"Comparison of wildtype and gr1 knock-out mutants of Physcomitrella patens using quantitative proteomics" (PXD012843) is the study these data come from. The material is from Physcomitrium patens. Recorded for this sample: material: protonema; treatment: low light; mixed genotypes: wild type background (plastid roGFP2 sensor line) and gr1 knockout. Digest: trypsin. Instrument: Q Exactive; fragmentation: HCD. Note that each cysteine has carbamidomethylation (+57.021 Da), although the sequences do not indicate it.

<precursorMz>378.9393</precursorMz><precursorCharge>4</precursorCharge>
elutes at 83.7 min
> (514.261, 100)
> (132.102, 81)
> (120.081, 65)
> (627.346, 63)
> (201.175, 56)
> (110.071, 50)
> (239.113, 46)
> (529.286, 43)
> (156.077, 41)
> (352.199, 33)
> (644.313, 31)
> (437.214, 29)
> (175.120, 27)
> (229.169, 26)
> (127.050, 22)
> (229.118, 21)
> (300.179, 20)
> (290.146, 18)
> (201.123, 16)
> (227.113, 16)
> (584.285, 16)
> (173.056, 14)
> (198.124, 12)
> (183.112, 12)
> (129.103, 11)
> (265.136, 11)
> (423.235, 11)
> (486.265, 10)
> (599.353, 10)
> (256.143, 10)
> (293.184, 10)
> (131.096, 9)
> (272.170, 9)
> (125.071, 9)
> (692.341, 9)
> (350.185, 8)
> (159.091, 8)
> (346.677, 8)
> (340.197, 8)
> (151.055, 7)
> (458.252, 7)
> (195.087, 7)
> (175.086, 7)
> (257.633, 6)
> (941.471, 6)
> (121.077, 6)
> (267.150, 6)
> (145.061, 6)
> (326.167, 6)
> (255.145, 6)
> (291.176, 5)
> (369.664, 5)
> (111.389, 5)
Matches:
  THLADPWHNTIAH, secure
Calculated mass: 1511.7270 Da; Matched intensity: 24%; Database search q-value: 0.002; Observed mass: 1511.728 Da
Labelled peaks: 110.071 is Imm-H, 239.113 is b2, 156.077 is y1, 352.199 is b3, 437.214 is internal-HLAD, 227.113 is y2, 423.235 is b4, 692.341 is y6, 159.091 is Imm-W, 346.677 is y6^2, 340.197 is y3